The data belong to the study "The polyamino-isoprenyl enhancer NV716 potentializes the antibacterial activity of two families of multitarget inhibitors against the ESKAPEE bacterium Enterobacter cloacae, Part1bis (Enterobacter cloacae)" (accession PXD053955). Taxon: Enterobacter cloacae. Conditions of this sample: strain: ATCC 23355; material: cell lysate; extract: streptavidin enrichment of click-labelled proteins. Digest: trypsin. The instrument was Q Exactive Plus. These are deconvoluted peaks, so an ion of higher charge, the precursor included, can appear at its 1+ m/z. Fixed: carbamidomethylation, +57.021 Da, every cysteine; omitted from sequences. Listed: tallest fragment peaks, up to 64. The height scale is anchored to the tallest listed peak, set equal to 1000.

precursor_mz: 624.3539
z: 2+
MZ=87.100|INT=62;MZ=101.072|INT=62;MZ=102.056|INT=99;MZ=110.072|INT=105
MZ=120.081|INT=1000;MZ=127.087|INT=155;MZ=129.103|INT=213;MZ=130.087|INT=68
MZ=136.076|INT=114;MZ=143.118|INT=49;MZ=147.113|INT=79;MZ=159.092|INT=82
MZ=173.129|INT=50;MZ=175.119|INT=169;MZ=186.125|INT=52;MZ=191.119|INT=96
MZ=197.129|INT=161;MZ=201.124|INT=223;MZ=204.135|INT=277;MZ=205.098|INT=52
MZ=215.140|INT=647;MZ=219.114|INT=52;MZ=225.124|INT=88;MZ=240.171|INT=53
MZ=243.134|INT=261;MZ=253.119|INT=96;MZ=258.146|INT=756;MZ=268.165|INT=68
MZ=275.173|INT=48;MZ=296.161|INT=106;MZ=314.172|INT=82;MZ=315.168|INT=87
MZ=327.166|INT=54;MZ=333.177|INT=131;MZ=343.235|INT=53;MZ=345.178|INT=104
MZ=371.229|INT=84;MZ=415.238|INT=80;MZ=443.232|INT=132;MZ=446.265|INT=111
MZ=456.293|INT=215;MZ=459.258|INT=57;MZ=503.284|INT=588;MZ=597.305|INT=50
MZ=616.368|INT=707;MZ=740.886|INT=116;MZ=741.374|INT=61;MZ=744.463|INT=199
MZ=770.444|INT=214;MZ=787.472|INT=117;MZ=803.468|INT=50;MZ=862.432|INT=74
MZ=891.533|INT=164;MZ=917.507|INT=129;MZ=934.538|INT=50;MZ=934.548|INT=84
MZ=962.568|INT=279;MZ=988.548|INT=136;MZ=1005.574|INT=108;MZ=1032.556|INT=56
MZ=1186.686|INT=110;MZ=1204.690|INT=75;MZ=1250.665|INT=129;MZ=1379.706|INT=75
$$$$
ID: ELAFK[+43.0058]LGLEGK
Probability: 90%
Modifications: carbamylation on K5
Elemental formula: C57H94N14O17
Mass error: +0.9 ppm
Bond coverage: 9 of 10
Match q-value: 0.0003
Residues the ladder does not order: E1-L2
Fragment annotation: 120.081 (imm. F) | 616.368 (y6) | 215.140 (a2) | 503.284 (y5) | 204.135 (y2) | 243.134 (b2) | 770.444 (y7-NH3) | 129.103 (y1-H2O) | 988.548 (y9-NH3) | 443.232 (b4-H2O) | 333.177 (y3) | 917.507 (y8-NH3) | 787.472 (y7) | 446.265 (y4) | 1005.574 (y9) | 296.161 (b3-H2O) | 102.056 (a1) | 191.119 (internal AF-CO) | 225.124 (b2-H2O) | 315.168 (y3-H2O) | 314.172 (b3) | 147.113 (y1) | 130.087 (y1-NH3) | 459.258 (y8-NH3²⁺) | 219.114 (internal AF) | 186.125 (y2-H2O) | 934.538 (y8)